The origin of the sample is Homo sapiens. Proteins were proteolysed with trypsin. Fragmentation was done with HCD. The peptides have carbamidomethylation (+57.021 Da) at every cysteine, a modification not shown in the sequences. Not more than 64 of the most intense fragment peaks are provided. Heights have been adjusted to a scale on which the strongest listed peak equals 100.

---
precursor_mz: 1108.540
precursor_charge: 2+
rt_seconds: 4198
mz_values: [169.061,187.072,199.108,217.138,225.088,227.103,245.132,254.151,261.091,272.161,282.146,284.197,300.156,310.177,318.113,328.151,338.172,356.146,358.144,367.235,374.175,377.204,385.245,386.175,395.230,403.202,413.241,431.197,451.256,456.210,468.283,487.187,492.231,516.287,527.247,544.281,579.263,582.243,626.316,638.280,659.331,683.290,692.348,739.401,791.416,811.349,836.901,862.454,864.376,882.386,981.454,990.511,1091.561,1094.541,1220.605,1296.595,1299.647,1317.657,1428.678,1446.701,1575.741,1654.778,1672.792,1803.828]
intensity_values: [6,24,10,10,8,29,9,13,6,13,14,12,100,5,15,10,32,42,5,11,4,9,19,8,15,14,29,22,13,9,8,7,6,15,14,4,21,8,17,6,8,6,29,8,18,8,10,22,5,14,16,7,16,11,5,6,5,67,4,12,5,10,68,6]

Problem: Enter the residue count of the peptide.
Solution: 20 residues in total.

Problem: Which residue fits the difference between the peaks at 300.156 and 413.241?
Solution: The gap equals 113.085 and corresponds to leucine or isoleucine (L/I), which has a residue mass of 113.084.

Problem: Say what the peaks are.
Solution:
  169.061 b2-H2O
  187.072 b2
  199.108 int PE-CO
  217.138 int LM-CO
  227.103 int PE
  245.132 int LM
  272.161 a3
  282.146 b3-H2O
  284.197 int GIL
  300.156 b3
  328.151 int PET
  356.146 int PEE
  358.144 int MPE
  377.204 y3
  385.245 a4
  395.230 b4-H2O
  413.241 b4
  456.210 int PETQ
  487.187 int MPEE
  492.231 y4
  516.287 a5
  527.247 int PETQA
  544.281 b5
  579.263 y5
  582.243 int PEEPE
  626.316 int PETQAV
  659.331 y12++
  683.290 int PEEPET
  692.348 y6
  791.416 y7
  836.901 y15++
  862.454 y8
  990.511 y9
  1091.561 y10
  1220.605 y11
  1299.647 y12-H2O
  1317.657 y12
  1428.678 y13-H2O
  1446.701 y13
  1575.741 y14
  1654.778 y15-H2O
  1672.792 y15
  1803.828 y16

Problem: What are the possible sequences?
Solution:
* EGILMPEEPETQAVLSDTEK (prob. 0.99)

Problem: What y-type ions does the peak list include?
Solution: y3, y4, y5, y6, y7, y8, y9, y10, y11, y12, y13, y14, y15 and y16.

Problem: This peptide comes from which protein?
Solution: Titin (TTN, Q8WZ42), residues 3847 to 3866.

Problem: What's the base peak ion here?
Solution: Assignment for m/z 300.156: b3, i.e. the first 3 residues (EGI), charge 1+.